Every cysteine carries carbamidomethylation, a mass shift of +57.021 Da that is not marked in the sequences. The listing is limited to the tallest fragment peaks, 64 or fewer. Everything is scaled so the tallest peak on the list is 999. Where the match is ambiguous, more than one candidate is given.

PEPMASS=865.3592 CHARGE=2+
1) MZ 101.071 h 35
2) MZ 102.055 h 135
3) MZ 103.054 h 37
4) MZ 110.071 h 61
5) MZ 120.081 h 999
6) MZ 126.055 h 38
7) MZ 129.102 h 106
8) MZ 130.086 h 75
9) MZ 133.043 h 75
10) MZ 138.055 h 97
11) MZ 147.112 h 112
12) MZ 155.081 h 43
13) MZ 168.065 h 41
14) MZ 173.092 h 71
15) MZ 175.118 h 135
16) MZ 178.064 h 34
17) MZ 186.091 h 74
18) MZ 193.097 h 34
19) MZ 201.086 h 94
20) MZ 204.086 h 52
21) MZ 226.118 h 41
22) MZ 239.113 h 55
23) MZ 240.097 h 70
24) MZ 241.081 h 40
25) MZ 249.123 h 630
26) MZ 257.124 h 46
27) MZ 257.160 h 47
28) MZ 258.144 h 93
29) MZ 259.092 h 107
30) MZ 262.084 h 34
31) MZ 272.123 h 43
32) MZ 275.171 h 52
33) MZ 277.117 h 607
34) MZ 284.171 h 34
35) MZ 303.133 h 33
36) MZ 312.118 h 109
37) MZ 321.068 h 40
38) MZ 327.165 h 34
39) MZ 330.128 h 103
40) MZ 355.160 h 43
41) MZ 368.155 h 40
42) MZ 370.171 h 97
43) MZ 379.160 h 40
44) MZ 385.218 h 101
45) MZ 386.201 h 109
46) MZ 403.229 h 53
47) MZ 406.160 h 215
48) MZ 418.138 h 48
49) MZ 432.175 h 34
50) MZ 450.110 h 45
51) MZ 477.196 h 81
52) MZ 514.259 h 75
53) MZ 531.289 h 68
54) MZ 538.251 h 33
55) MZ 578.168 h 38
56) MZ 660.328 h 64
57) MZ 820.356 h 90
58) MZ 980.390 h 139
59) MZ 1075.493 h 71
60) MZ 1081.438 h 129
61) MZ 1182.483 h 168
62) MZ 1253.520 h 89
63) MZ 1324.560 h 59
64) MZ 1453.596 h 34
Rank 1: FEEAATTCCEQQQK, 99%
Mods: only the fixed ones | Precursor error: -2.6 ppm | Intensity explained: 81% | Cleavages seen: 12 of 13 | Protein match: Afamin (Afm, P36953) | Measured neutral mass: 1728.704 Da
Interpreted peaks: imm. Q = 101.071, imm. E = 102.055, imm. F = 120.081, y1-H2O = 129.102, y1-NH3 = 130.086, imm. C(cam) = 133.043, y1 = 147.112, int. AT-H2O = 155.081, int. AT = 173.092, int. EA = 201.086, int. EE-H2O = 241.081, a2 = 249.123, int. QQ = 257.124, y2-H2O = 257.160, y2-NH3 = 258.144, int. EE = 259.092, int. TC = 262.084, int. EAA = 272.123, y2 = 275.171, b2 = 277.117, int. EEA-H2O = 312.118, int. CC = 321.068, int. EEA = 330.128, y3-H2O = 385.218, y3-NH3 = 386.201, y3 = 403.229, b3 = 406.160, int. CEQ = 418.138, int. CCE = 450.110, b4 = 477.196, y4-NH3 = 514.259, y4 = 531.289, int. CCEQ = 578.168, y5 = 660.328, y6 = 820.356, y7 = 980.390, y8 = 1081.438, y9 = 1182.483, y10 = 1253.520, y11 = 1324.560, y12 = 1453.596

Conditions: Origin (species): Rattus norvegicus. Experimental condition: method: nanoLC-MS/MS, data-dependent acquisition, label-free. Digestion enzyme: trypsin.